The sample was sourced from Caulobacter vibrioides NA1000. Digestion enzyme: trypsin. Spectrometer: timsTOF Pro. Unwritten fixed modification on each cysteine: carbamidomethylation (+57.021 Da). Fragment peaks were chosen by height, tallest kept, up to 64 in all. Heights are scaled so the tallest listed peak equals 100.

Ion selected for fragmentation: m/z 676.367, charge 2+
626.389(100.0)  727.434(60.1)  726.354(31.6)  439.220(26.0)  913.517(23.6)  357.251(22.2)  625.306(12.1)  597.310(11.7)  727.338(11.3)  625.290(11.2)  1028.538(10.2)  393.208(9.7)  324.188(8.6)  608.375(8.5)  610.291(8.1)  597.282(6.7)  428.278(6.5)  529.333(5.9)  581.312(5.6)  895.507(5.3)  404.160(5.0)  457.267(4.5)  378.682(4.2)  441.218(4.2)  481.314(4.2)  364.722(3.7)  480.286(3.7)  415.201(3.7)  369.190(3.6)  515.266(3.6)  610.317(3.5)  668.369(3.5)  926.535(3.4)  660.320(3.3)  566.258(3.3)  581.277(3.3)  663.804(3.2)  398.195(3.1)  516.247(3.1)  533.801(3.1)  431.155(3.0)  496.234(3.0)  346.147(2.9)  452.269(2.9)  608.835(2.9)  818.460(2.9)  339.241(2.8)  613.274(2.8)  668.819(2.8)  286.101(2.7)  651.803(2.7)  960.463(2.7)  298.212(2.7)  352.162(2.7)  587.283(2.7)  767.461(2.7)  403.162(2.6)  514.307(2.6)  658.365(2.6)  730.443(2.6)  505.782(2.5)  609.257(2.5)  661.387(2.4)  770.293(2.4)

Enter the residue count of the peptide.
Residues: 12.

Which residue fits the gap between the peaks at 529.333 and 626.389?
Spacing 97.056 -> proline (P), residue mass 97.053.

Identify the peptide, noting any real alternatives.
[Gln->pyro-Glu]-QVLDWTPTAPLK
Confidence: secure, 99%

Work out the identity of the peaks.
357.251: y_3 +PLK
529.333: y_5 +TA
626.389: y_6 +P
727.434: y_7 +T
913.517: y_8 +W
457.267: y_8++
1028.538: y_9 +D
324.188: b_3 +[Gln->pyro-Glu]-QVL
439.220: b_4 +D
625.306: b_5 +W
726.354: b_6 +T
339.241: y_3-H2O
608.375: y_6-H2O
895.507: y_8-H2O
403.162: internal DWT
415.201: internal LDW
480.286: internal PTAPL
516.247: internal LDWT

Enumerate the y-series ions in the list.
y3, y5, y6, y7, y8 and y9.

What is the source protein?
dTDP-glucose 4,6-dehydratase (CCNA_01204, A0A0H3C7D3), residues 287 to 298.